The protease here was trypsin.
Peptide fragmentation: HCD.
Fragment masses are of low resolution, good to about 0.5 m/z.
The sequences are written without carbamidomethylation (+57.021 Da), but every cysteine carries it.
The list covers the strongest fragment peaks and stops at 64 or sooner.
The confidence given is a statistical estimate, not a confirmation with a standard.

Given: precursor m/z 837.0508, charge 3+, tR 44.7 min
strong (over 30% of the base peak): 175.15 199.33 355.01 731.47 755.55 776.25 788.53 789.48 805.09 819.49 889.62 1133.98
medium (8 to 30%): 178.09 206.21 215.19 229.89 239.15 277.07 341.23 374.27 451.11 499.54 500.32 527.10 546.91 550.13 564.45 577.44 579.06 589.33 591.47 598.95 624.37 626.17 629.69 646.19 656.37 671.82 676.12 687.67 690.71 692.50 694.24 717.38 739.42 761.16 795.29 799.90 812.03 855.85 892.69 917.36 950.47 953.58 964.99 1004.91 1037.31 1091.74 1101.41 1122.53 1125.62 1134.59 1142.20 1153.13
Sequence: ILQEQM(ox)ETSADNEDTGLEDAKR, probability 0.99
Modified residues: oxidation on M6; Precursor mass error: +0.8 ppm; Protein: Transcription elongation factor GreA (DR_1970, Q9RSZ9); Location: 34-55; Residues the ladder does not order: Q3-T8, A10-D11, N12-D14, L17-D19, A20-K21
Matched peaks: y1 (175.15); a2 (199.33); y3 (374.27); y11++ (624.37); y13++ (717.38); y6 (731.47); y14++ (761.16); y7 (788.53); y8 (889.62); y20++ (1142.20)